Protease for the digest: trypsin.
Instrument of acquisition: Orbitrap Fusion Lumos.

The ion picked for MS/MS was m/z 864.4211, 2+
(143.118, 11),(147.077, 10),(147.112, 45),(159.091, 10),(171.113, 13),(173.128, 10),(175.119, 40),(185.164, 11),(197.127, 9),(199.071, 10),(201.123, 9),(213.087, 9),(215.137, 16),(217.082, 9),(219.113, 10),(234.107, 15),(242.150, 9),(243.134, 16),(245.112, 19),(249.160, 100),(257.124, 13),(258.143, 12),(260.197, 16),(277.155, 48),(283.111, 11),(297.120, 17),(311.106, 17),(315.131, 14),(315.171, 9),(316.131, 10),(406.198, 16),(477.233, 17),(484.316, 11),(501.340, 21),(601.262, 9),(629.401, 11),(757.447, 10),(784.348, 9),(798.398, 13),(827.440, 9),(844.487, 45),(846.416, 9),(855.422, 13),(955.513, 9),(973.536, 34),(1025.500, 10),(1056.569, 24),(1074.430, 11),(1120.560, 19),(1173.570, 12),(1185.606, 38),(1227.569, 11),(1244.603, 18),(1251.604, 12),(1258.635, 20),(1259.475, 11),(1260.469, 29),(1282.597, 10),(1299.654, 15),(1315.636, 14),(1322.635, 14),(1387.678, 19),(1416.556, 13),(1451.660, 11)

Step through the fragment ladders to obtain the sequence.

Precursor m/z 864.4211, charge 2+, neutral mass 1726.828 Da.

y series | from C-terminus | start H2O + H+ (19.018):
y1 147.112: +128.094 = K
y2 260.197: +113.085 = L/I
y4 501.340: +241.143 = a gap that could be L/I + Q
y5 629.401: +128.061 = Q
y6 757.447: +128.046 = Q
y7 844.487: +87.040 = S
y8 973.536: +129.049 = E
y9 1120.560: +147.024 = M(+15.99)
y10 1251.604: +131.044 = M
y11 1322.635: +71.031 = A
y12 1451.660: +129.025 = E
The gap from the last y ion to the whole peptide (MH+) is 276.17, which corresponds to an unassigned stretch

Start at 1.007 (a proton) and follow the b series from the N-terminus:
b2 277.155: +276.148 = a gap that could be L/I + Y
b3 406.198: +129.043 = E
b4 477.233: +71.035 = A

The steps fix <276.148>EAMM[Oxidation]ESQQ<241.143>LK, where a mass stands for residues that they leave open. L = Leu or Ile.

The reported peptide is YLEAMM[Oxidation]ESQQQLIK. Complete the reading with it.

276.148 Da is YL, whose residues add up to 276.147.
241.143 Da is QL, whose residues add up to 241.143.
Peptide mass: 1726.827 Da (calculated).

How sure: 98%
Fragment matches: y1+ = 147.112; int(ES-H2O) = 199.071; int(LE-CO) = 215.137; int(ES) = 217.082; int(QL) = 242.150; int(LE) = 243.134; a2+ = 249.160; int(QQ) = 257.124; y2+ = 260.197; b2+ = 277.155; b3+ = 406.198; b4+ = 477.233; y4-NH3+ = 484.316; y4+ = 501.340; y5+ = 629.401; y6+ = 757.447; y7+ = 844.487; p-H2O++ = 855.422; y8-H2O+ = 955.513; y8+ = 973.536; y9-CH4SO+ = 1056.569; y9+ = 1120.560; y10+ = 1251.604; y11+ = 1322.635; y12-CH4SO+ = 1387.678; y12+ = 1451.660